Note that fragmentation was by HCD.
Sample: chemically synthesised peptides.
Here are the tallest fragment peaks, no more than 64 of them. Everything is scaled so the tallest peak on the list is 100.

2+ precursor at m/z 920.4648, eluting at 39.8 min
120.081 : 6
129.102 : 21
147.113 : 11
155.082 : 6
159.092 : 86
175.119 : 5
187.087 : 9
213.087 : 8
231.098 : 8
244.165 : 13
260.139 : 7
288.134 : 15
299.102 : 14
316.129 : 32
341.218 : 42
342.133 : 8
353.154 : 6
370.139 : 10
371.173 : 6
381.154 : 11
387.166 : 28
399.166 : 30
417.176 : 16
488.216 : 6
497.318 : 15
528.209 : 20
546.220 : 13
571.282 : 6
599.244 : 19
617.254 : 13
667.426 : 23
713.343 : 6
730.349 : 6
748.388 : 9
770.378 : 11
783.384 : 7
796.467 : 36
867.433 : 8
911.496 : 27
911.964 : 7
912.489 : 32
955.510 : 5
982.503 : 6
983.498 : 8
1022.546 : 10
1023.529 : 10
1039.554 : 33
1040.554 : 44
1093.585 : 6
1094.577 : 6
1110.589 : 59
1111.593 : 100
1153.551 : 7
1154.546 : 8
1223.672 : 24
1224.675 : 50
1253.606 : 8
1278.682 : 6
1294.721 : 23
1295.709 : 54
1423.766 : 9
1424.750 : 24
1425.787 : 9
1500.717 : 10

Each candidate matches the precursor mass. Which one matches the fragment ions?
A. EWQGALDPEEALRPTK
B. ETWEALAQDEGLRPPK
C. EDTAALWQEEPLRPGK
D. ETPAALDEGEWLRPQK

Choice B (ETWEALAQDEGLRPPK).

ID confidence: 99%
Marked peaks: y1-H2O = 129.102, y1 = 147.113, Imm-W = 159.092, b2-H2O = 213.087, b2 = 231.098, y2 = 244.165, int(TW-CO) = 260.139, int(TW) = 288.134, int(WE) = 316.129, y3 = 341.218, int(WEA) = 387.166, b3-H2O = 399.166, b3 = 417.176, int(TWEA) = 488.216, y4 = 497.318, b4-H2O = 528.209, b4 = 546.220, b5-H2O = 599.244, b5 = 617.254, y6 = 667.426, b6 = 730.349, y7 = 796.467, y8 = 911.496, y9 = 1039.554, y10 = 1110.589, y11 = 1223.672, y12 = 1294.721, y13 = 1423.766